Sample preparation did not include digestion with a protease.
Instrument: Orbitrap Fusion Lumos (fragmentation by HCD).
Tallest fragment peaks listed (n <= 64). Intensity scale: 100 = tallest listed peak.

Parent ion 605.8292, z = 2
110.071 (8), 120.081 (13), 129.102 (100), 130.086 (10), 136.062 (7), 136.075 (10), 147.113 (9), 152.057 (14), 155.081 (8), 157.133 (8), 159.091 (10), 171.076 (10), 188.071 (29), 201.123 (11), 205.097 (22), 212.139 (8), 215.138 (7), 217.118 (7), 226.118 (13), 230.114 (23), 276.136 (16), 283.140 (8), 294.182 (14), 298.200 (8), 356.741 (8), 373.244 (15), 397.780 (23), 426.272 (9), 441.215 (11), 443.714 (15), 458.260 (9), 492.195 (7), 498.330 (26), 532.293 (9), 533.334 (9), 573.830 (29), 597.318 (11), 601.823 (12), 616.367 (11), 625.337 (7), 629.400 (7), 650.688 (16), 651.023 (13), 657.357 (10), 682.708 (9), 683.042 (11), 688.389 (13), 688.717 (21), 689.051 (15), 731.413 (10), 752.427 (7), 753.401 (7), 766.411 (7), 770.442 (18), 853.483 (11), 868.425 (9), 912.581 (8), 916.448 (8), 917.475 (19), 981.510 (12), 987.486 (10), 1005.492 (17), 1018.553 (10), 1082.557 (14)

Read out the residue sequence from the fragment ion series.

Charge 2+ and m/z 605.8292 put the neutral mass of the precursor at 1209.644 Da.

y ladder from the C-terminus, baseline water + proton = 19.018:
y2 294.182: +275.164 = a gap (could be F + K, in either order)
y3 441.215: +147.033 = M(+15.99)
y5 625.337: +184.122 = a gap (could be A + L/I, in either order)
y6 753.401: +128.064 = Q
y7 868.425: +115.024 = D
y8 981.510: +113.085 = L/I
y9 1082.557: +101.047 = T
What is left from the last y ion to MH+: 128.09 = K

b series | from N-terminus | start H+ (1.007):
b 458.260: +457.253 = a gap (residues unknown)
b 657.357: +199.097 = a gap (could be A + Q, in either order)
b 770.442: +113.085 = L/I
b 917.475: +147.033 = M(+15.99)
Subtracting water and the last b ion from MH+: 275.17 = a gap (could be F + K, in either order)

From b 657.357, y 625.337 and the neutral mass: 71.04 = A

The steps fix KTLDQALM[Oxidation]<275.164>, where a mass stands for residues that they leave open. L stands for leucine or isoleucine, which have the same mass.

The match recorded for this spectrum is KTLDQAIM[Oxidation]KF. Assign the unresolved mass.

KF weighs 275.163, for the gap of 275.164.
The whole peptide comes to 1209.643 Da, against 1209.644 measured.

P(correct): 99%
Annotation: {"F immonium": 120.081, "b2-H2O+": 212.139, "y2+": 294.182, "y3+": 441.215, "b4+": 458.260, "parent-CH4SO++": 573.830, "parent-NH3++": 597.318, "y5+": 625.337, "b6+": 657.357, "b7-H2O+": 752.427, "y6+": 753.401, "b7+": 770.442, "b8-CH4SO+": 853.483, "y7+": 868.425, "b8+": 917.475, "y8+": 981.510, "y9-CH4SO+": 1018.553, "y9+": 1082.557}